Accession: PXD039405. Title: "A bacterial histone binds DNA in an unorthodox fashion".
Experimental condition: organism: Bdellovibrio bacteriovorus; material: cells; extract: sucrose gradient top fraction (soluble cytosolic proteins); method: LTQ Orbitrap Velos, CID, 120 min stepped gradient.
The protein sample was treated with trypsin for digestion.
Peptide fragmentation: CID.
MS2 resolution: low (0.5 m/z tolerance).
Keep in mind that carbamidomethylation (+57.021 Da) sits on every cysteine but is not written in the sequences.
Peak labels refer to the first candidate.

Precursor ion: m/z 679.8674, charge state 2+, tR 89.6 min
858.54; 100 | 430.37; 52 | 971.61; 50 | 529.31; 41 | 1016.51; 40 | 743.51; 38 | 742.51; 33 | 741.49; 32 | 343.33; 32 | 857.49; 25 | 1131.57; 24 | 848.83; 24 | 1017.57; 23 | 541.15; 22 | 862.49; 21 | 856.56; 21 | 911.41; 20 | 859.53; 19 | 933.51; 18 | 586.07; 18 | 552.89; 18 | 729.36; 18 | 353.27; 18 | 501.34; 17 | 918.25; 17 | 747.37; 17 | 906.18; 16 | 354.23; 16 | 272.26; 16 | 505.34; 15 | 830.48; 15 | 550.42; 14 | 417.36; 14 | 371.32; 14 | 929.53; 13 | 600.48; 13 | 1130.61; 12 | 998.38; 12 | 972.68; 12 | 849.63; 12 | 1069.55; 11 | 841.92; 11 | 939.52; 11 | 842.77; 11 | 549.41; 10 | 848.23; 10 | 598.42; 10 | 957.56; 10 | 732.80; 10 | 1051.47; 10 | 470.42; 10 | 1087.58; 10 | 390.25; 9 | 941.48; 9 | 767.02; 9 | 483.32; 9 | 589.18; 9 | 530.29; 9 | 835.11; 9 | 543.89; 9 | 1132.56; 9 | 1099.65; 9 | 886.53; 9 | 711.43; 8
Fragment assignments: 272.26 y(2), 343.33 y(3), 371.32 b(4)-NH3, 430.37 y(4), 483.32 b(5)-H2O, 501.34 b(5), 529.31 y(5), 530.29 y(5) isotope, 550.42 y(10)++, 586.07 y(11)++, 598.42 b(6)-H2O, 711.43 b(7)-H2O, 729.36 b(7), 743.51 y(7), 830.48 b(8), 858.54 y(8), 859.53 y(8) isotope, 929.53 b(9), 971.61 y(9), 972.68 y(9) isotope, 1016.51 b(10), 1017.57 b(10) isotope, 1069.55 b(11)-H2O, 1087.58 b(11), 1099.65 y(10)
ID: TSAQLDLTVSAPR (99%)
Elemental formula: C57H99N17O21
Mass error: +0.1 ppm
Cleavages seen: 10 of 12
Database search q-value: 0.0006
From protein: Putative pirin-related protein (Bd0309, Q6MQZ2)
Location: 180-192
Order not fixed by the main ion series: T1-S2, P12-R13